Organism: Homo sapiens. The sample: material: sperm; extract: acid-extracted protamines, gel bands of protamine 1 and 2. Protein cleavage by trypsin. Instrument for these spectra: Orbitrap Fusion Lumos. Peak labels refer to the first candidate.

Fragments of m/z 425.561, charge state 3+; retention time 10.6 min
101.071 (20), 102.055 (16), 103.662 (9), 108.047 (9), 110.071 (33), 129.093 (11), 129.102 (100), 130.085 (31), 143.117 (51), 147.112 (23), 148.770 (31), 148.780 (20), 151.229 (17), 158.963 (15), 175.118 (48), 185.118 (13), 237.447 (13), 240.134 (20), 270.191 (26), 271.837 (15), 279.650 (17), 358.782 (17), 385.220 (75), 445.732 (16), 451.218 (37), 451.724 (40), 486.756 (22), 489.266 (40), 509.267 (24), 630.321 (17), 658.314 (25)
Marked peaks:
ion	m/z
y1 +K	147.11
y4 +DVQ	489.27
y8^2	445.73
b2 +RL	270.19
b3 +N(deam)	385.22
b6 +SGE	658.31
b8^2 +KD	451.22
y1-H2O	129.10
y1-NH3	130.09
a6	630.32
immonium Q	101.07
immonium E	102.06
b8^2+i	451.72
Suggested sequence: RLN(deam)SGEKDVQK
Assignment confidence: firm
Mods: deamidation on N3 | Chemical formula: C52H91N17O20 | Matched intensity: 55% | Bonds covered: 6 of 10 | Source protein: Semenogelin-2 (SEMG2, Q02383) | Protein positions: 417-427 | Protein's organism: Homo sapiens | Precursor neutral mass: 1273.661 Da